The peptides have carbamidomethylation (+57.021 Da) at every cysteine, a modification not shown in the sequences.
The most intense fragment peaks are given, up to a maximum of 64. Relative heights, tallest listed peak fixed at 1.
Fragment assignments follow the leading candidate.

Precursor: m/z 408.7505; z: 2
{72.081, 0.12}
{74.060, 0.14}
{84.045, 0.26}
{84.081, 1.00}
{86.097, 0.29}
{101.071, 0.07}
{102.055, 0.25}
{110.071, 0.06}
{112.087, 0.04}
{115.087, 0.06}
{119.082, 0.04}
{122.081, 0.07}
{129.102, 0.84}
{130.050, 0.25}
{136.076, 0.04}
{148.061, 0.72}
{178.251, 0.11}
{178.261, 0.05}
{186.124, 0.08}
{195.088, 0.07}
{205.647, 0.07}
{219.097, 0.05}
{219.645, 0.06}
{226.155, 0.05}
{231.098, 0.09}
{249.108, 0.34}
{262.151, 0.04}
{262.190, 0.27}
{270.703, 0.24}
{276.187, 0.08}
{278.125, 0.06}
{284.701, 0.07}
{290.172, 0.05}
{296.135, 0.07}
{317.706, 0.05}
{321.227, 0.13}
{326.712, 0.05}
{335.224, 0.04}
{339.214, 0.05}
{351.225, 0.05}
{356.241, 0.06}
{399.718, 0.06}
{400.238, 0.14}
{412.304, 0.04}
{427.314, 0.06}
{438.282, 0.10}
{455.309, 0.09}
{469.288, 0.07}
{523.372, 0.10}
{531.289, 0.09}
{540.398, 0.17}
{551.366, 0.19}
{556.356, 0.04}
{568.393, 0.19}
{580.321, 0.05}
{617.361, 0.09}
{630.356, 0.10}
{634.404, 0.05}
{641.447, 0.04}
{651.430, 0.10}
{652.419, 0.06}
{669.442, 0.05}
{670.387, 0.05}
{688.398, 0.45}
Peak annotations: {"y1 +E": 148.061, "y2 +T": 249.108, "y5 +RVI": 617.361, "y6 +A": 688.398, "b3 +KAR": 356.241, "b4 +V": 455.309, "b5 +I": 568.393, "b5++": 284.701, "b6 +T": 669.442, "b6++": 335.224, "y1-H2O": 130.050, "y2-H2O": 231.098, "y6-H2O": 670.387, "b3-NH3": 339.214, "b4-NH3": 438.282, "b4-NH3++": 219.645, "b5-NH3": 551.366, "b5-NH3++": 276.187, "b6-H2O": 651.430, "b6-NH3": 652.419, "b6-NH3++": 326.712, "a4": 427.314, "a5": 540.398, "a6": 641.447, "parent-NH3++": 400.238, "imm. V": 72.081, "imm. T": 74.060, "imm. E-H2O": 84.045, "imm. K-NH3": 84.081, "imm. L/I": 86.097, "imm. E": 102.055, "imm. R-NH3": 112.087}
Candidate sequences:
1. KARVITE, confident, 99%
Modifications: none | Calculated mass: 815.4865 Da | Cleavages seen: 6 of 6 | Organism: Homo sapiens | Measured neutral mass: 815.486 Da | Order not shown by the fragments: none

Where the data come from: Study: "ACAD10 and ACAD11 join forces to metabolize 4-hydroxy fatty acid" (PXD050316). Biological source: Homo sapiens. Experimental condition: material: cell lysate affinity pull-down; extract: anti-HA pull-down. Peptides were generated by digestion with Glu-C. Precursors were fragmented using HCD; instrument: Orbitrap Fusion Lumos.